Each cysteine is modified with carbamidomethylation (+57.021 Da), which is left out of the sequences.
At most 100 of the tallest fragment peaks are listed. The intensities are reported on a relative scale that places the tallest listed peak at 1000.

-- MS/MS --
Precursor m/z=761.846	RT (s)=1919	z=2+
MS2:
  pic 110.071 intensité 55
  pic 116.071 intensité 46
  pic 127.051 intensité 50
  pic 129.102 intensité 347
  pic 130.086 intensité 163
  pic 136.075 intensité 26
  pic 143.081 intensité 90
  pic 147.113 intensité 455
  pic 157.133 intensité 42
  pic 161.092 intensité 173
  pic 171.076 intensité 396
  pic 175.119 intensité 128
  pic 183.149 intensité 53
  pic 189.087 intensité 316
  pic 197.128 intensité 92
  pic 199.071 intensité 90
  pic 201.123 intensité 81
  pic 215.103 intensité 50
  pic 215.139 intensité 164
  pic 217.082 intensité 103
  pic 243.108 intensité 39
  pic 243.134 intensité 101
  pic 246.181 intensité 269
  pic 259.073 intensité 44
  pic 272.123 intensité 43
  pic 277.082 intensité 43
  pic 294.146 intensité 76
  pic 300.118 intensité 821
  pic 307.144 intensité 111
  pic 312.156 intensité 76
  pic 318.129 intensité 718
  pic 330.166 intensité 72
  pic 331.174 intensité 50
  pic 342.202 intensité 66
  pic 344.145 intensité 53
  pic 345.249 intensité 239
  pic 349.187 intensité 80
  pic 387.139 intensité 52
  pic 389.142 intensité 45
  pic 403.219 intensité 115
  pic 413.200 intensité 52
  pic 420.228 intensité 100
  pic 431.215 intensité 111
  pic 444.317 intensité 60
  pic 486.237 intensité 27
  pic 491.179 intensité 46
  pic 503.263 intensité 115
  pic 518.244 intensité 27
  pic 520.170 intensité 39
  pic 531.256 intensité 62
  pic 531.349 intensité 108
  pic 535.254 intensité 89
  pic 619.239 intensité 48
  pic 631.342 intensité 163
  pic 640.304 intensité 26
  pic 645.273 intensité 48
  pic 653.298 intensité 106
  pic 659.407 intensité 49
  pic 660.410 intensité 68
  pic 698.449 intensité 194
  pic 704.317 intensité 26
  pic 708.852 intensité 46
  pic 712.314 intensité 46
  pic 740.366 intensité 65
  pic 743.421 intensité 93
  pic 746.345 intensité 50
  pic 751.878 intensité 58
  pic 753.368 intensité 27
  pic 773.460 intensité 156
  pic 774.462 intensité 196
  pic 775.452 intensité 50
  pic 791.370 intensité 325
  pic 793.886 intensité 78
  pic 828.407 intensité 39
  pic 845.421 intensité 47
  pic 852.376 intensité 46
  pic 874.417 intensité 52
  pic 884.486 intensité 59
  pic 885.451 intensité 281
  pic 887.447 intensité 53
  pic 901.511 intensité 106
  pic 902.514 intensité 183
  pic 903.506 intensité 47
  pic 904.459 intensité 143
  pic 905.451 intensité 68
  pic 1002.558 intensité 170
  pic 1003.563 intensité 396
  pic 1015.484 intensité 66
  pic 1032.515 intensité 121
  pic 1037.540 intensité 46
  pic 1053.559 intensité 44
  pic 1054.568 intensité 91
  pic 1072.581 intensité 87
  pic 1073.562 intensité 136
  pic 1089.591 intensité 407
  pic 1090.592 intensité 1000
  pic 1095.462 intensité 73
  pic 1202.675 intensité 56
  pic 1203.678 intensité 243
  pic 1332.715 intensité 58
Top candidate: VDEM(+15.99)QICGAQEVK
ID confidence: secure
Lower-ranked matches: n/a
Modified residues: oxidation on M4 | Calculated monoisotopic mass: 1521.6803 Da | Explained intensity: 18% | Bonds covered: 9 of 12 | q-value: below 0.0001 | Protein: Neuronal membrane glycoprotein M6-b (100122772, A0A7M7G7P9) | Organism: Nasonia vitripennis | Precursor neutral mass: 1521.677 Da
What each peak is: 129.102 = y1-H2O, 130.086 = y1-NH3, 147.113 = y1, 215.103 = b2, 246.181 = y2, 344.145 = b3, 491.179 = b4, 619.239 = b5, 631.342 = y6, 712.314 = y12^2, 791.370 = y7, 904.459 = y8, 1015.484 = y9-NH3, 1032.515 = y9
Likely co-fragmented peptide: TSEISTQNQSVVVK (2+, m/z 760.41): 189.087 = b2, 318.129 = b3, 345.249 = y3, 431.215 = b4, 444.317 = y4, 518.244 = b5, 531.349 = y5, 659.407 = y6, 901.511 = y8, 1002.558 = y9, 1089.591 = y10, 1202.675 = y11

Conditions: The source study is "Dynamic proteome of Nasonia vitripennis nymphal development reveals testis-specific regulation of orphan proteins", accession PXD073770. Organism of origin: Nasonia vitripennis. Cleaved with trypsin. Spectra were acquired on Q Exactive HF.